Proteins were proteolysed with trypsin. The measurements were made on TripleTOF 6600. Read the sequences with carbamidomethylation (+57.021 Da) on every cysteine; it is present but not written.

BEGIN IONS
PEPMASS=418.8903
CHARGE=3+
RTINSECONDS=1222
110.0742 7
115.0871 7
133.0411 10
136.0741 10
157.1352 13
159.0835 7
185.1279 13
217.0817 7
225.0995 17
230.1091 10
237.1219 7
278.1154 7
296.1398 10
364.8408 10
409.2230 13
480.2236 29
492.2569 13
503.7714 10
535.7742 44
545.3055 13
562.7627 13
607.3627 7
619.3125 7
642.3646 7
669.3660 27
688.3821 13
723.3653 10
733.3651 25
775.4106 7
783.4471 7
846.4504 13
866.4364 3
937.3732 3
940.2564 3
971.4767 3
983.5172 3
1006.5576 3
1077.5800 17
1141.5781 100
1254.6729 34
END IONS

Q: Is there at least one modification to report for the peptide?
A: Yes, namely oxidation on M7.

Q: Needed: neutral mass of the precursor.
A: The expression (m/z − 1.00728) × 3 evaluates to 1253.649 Da.

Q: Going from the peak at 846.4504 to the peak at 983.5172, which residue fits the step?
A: The peaks are 137.0668 apart, matching histidine (H) with residue mass 137.0589.

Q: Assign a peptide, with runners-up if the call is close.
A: IASHLNM[Oxidation]RPSI [confident, 99%]

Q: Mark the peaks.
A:
imm H	110.0742
a2	157.1352
b2	185.1279
SH internal	225.0995
b4	409.2230
y8^2	492.2569
y9-CH4SO^2	503.7714
y9^2	535.7742
y5	619.3125
y6-CH4SO	669.3660
y6	733.3651
y7	846.4504
y8	983.5172
y10-CH4SO	1077.5800
y10	1141.5781